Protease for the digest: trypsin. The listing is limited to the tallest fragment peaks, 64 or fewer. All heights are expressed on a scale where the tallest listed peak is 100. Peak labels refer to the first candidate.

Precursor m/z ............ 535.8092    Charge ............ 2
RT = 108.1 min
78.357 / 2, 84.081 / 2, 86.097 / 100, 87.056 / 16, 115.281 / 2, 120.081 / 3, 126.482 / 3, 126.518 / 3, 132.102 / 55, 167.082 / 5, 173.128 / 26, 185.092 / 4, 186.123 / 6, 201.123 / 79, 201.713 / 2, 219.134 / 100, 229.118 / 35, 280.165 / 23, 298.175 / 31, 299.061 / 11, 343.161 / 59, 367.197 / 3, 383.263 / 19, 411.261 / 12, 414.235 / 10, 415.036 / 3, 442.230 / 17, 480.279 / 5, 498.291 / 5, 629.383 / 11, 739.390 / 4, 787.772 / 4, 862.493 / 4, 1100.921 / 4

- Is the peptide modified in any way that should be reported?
  No, none to report.

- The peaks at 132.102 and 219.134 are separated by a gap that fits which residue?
  Gap of 87.032 observed, consistent with residue mass 87.032 for serine (S).

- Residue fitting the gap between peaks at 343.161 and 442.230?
  Observed difference: 99.069. Matching residue: valine (V). Residue mass: 99.068.

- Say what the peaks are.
  immonium L/I (86.097), immonium N (87.056), y1 (132.102), internal-PS-H2O (167.082), internal-PS (185.092), a2 (201.123), y2 (219.134), b2 (229.118), internal-PSL-H2O (280.165), internal-PSL (298.175), b3 (343.161), internal-PSLI (411.261), a4 (414.235), b4 (442.230), internal-PSLIS (498.291), y6 (629.383)

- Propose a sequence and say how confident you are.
  DLNVPSLISL (confident, 99%)